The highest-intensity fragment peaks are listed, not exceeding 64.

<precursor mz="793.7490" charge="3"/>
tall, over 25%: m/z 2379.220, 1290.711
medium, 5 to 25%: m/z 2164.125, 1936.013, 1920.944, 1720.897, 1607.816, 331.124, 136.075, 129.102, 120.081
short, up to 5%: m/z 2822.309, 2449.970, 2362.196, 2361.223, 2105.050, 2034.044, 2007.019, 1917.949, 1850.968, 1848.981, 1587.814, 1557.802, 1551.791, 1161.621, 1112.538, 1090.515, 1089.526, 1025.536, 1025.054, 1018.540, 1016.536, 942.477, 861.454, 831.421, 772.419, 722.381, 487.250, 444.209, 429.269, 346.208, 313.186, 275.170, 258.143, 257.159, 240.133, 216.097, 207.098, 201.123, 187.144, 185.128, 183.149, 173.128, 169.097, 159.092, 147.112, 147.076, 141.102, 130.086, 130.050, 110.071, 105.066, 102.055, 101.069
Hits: {"SQDLSKIMADIRAQYEALAQK": "confident, 99%"}
Mods: none; Elemental formula: C102H171N29O34S; Precursor mass error: -0.5 ppm; Explained intensity: 74%; From protein: Keratin, type I cytoskeletal 18 (Krt18, P05784); Organism: Mus musculus; Measured neutral mass: 2378.225 Da
Identified fragments: 147.112: y1, 275.170: y2, 346.208: y3, 1290.711: y11, 1607.816: y14, 1848.981: y16, 1936.013: y17, 1025.054: y18^2, 2164.125: y19, 216.097: b2, 331.124: b3, 444.209: b4, 772.419: b7, 1089.526: b10, 1557.802: b14, 1920.944: b17, 2034.044: b18, 2105.050: b19, 129.102: y1-H2O, 130.086: y1-NH3, 258.143: y2-NH3, 257.159: y5-NH3^2, 1016.536: y18-NH3^2, 2379.220: precursor, 313.186: int LAQ, 101.069: Imm-Q, 102.055: Imm-E, 136.075: Imm-Y

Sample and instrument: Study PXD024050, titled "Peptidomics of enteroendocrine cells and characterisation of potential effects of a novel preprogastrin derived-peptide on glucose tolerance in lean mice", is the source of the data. The sample was obtained from Mus musculus. The peptides were not produced by a protease digestion step. Run on Q Exactive.